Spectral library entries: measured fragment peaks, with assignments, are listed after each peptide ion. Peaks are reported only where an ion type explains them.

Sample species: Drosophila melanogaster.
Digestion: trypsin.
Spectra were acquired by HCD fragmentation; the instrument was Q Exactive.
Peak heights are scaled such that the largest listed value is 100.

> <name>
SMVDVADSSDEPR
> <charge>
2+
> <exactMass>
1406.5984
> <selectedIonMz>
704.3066
mz,rel. int.,Annotation
102.055,5,E immonium
104.053,8,M immonium
112.087,3,R-NH3 immonium
143.118,5,VA-CO internal
158.091,4,y1-NH3
171.112,4,VA internal
175.119,16,y1
187.107,12,VD-CO internal
191.084,86,a2
215.102,21,VD internal
217.081,3,DE-CO internal
219.079,100,b2
227.102,3,EP internal
245.076,3,DE internal
255.144,17,y2-NH3
272.171,68,y2
286.139,5,DVA internal
300.137,4,b3-H2O
314.171,7,VDV internal
318.147,13,b3
346.142,7,MVD internal
401.213,23,y3
415.162,10,b4-H2O
433.174,23,b4
514.232,3,b5-H2O
516.240,4,y4
532.241,4,b5
690.304,51,y6
787.319,3,b8-H2O
805.330,46,b8
858.351,3,y8-H2O
859.343,2,y8-NH3
876.367,87,y8
975.434,30,y9
1072.455,3,y10-H2O
1073.428,5,y10-NH3
1090.462,52,y10
1189.530,21,y11
$$$$
Assignment confidence: 99%

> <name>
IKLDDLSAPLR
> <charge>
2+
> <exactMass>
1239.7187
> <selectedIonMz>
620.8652
mz,rel. int.,Annotation
158.092,8,y1-NH3
175.119,21,y1
224.175,3,b2-H2O
225.160,4,b2-NH3
242.186,21,b2
337.260,4,b3-H2O
344.146,4,LDD internal
355.270,10,b3
357.213,3,KLD internal
368.229,17,y3-NH3
385.256,12,y3
456.293,8,y4
470.299,3,b4
472.242,3,KLDD internal
543.325,23,y5
555.814,3,y10-NH3(2+)
564.325,29,y10(2+)
656.409,36,y6
771.435,30,y7
886.462,52,y8
981.532,3,y9-H2O
999.545,100,y9
1127.637,4,y10
$$$$
Assignment confidence: 99%

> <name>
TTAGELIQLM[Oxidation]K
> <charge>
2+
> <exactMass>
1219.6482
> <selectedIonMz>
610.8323
mz,rel. int.,Annotation
101.071,29,Q immonium
102.055,34,E immonium
129.102,96,y1-H2O
130.086,96,y1-NH3
147.113,34,y1
175.107,76,a2
185.092,100,b2-H2O
203.102,50,b2
212.102,18,TAG-H2O internal
230.112,14,TAG internal
256.129,28,b3-H2O
258.107,21,AGE internal
294.148,33,y2
300.154,13,GEL internal
343.234,10,y3-CH4SO
355.233,14,LIQ internal
371.190,14,AGEL internal
407.234,23,y3
442.191,7,b5-H2O
471.295,12,y4-CH4SO
484.277,7,ELIQ internal
517.279,11,y4-H2O
518.268,14,y4-NH3
535.290,25,y4
584.378,17,y5-CH4SO
648.375,24,y5
697.460,15,y6-CH4SO
761.459,19,y6
883.529,24,y8-CH4SO
947.521,24,y8
954.561,31,y9-CH4SO
1018.559,21,y9
$$$$
Assignment confidence: 99%